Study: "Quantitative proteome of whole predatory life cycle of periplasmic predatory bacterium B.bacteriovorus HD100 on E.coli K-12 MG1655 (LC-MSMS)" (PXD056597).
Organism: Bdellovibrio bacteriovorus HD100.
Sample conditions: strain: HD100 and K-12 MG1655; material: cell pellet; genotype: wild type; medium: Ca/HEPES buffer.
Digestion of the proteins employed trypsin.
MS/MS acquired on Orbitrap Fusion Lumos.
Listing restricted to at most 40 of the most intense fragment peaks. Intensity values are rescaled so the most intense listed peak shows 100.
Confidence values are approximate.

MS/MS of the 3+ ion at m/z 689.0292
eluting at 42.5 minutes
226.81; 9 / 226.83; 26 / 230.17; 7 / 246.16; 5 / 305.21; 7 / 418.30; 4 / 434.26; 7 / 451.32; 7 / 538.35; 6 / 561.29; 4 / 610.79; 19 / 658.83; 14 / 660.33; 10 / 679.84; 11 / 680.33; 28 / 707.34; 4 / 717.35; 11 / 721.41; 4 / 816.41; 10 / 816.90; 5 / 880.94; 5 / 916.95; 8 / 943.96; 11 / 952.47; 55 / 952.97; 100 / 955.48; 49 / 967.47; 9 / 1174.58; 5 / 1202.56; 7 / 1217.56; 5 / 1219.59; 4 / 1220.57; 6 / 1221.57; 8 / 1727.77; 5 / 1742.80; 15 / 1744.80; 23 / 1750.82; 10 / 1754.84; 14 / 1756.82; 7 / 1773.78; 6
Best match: [+304.2071]-ESLSERDYENSK[+304.2071] (probable, 90%)
Chemical formula: C75[13C]14H143N19[15N]4O32; Calculated monoisotopic mass: 2064.0621 Da; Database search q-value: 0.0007; From protein: Hypthetical protein (Bd2100, Q6MLB4); Protein's organism: Bdellovibrio bacteriovorus; Measured neutral mass: 2064.066 Da; Order not shown by the fragments: S2-S4, E5-D7, Y8-E9
Marked peaks: 451.32 [y1]; 538.35 [y2]; 816.41 [y11++]; 434.26 [b1]; 721.41 [b4]; 561.29 [b7++]; 707.34 [b9++]; 305.21 [tag ion]